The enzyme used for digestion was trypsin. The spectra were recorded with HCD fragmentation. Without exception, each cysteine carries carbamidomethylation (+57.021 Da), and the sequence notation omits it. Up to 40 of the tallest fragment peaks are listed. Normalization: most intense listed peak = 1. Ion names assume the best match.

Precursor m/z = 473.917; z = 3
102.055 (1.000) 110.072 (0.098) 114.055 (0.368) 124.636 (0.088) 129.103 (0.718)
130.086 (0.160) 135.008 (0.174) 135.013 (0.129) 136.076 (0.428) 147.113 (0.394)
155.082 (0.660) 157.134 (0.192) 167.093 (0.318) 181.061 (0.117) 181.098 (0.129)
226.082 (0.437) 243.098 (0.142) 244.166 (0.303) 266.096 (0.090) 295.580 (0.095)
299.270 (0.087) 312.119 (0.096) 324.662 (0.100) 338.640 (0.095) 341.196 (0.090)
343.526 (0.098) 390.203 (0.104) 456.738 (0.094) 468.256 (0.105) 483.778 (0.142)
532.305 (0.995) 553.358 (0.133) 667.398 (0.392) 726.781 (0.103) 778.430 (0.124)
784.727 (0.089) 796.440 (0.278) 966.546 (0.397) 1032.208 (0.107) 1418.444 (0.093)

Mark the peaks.
| m/z | ion |
|---|---|
| 102.06 | imm. E |
| 110.07 | imm. H |
| 114.06 | b1 |
| 129.10 | y1-H2O |
| 130.09 | y1-NH3 |
| 147.11 | y1 |
| 243.10 | b2 |
| 483.78 | y8++ |
| 532.31 | y9++ |
| 553.36 | y4 |
| 667.40 | y5 |
| 778.43 | y6-H2O |
| 796.44 | y6 |
| 966.55 | y8 |

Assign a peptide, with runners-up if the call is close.
(ac)-AENPGLENHRIK
Match probability: 99%

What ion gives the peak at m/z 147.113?
m/z 147.113 is labelled y1, which refers to the last residue (K), charge 1+.

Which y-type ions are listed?
y1, y4, y5, y6, y8 and y9.